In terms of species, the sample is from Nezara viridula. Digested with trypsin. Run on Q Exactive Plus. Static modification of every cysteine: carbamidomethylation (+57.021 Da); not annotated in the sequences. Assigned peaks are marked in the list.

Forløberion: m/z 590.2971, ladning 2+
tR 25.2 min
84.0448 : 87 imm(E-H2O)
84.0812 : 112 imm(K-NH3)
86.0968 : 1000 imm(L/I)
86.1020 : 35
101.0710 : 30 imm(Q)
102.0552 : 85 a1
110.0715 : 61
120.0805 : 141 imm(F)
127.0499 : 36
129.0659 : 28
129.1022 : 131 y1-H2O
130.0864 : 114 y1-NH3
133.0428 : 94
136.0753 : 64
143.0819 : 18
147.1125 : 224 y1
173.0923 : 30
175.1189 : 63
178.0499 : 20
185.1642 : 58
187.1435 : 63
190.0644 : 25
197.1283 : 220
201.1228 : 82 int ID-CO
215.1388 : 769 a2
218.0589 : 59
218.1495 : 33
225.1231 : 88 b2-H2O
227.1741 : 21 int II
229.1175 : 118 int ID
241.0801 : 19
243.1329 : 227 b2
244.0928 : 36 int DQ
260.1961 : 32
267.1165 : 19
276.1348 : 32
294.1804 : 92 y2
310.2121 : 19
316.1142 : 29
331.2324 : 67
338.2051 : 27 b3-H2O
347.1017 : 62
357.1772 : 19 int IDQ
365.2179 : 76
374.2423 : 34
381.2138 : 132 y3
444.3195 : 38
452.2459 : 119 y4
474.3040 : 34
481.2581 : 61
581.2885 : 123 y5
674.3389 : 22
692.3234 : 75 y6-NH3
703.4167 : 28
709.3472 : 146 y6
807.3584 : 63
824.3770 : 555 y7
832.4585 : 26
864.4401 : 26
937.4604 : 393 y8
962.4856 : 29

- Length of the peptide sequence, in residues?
  Its length is 10 residues.

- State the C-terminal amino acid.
  K = lysine.

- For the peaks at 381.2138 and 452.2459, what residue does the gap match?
  The distance between the peaks is 71.0321, which fits the residue mass of alanine (A), 71.0371.

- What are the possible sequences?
  EIIDQEASFK [very strong]